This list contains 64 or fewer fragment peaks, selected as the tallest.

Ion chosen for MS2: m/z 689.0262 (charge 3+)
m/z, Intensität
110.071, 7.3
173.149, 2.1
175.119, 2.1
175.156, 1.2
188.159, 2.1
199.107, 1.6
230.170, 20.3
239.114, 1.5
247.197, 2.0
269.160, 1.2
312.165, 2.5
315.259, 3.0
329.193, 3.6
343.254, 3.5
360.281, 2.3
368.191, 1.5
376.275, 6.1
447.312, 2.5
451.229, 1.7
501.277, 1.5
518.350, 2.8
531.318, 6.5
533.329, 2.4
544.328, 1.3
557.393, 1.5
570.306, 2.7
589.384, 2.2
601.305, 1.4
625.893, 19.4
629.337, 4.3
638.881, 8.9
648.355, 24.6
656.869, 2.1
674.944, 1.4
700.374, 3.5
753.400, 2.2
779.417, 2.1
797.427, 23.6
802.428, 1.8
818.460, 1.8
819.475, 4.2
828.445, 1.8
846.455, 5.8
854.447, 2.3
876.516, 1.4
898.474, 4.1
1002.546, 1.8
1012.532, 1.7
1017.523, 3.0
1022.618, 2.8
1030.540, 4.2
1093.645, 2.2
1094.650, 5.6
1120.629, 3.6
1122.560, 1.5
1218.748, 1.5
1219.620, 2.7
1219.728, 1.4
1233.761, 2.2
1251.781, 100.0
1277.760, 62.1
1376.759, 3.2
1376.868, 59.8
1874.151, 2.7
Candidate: [TMT6plex]-IW[Trp->Kynurenin]DPTPSHTPAGAATPGR (0.90)
Modifications: a TMT 6/10/11-plex tag on the N-terminus and oxidation to kynurenine on W2 | Precursor mass error: -1.1 ppm | Explained intensity: 29% | Bond coverage: 13 of 17 | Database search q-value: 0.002 | Organism: Mus musculus | Precursor neutral mass: 2064.057 Da
Identified fragments: y1 175.119, y3 329.193, y5 501.277, y7 629.337, y8 700.374, y9 797.427, y10 898.474, y12 1122.560, y13 1219.620, b1 343.254, b2 533.329, b3 648.355, b5 846.455, b7 1030.540, y3-NH3 312.165, y9-H2O 779.417, y11-H2O 1017.523, y13-H2O++ 601.305, b5-H2O 828.445, b7-H2O 1012.532, a1 315.259, a5 818.460, a7 1002.546, int PAGAA 368.191, imm H 110.071, intact tag 230.170

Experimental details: Organism(s): Mus musculus. Sample conditions: strain: C57BL/6J; genotype: wild type. The protein sample was treated with trypsin for digestion. Instrument used: Orbitrap Fusion Lumos.